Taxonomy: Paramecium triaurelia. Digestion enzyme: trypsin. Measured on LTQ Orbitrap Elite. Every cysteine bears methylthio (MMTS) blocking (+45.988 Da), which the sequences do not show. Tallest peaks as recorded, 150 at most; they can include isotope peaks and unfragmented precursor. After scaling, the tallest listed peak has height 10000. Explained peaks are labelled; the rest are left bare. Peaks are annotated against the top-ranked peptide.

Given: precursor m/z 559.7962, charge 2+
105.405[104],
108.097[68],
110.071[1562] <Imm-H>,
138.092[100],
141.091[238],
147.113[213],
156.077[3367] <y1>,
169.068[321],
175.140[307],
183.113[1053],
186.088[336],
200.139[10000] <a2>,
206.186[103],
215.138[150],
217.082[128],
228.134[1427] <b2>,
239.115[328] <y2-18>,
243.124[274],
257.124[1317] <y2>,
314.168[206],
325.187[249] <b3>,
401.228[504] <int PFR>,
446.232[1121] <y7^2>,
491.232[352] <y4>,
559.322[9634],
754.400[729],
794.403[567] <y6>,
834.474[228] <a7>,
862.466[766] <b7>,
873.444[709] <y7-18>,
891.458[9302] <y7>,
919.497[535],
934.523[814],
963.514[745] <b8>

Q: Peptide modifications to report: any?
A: None.

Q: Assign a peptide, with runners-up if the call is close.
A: NLPFRPHTH, probability 98%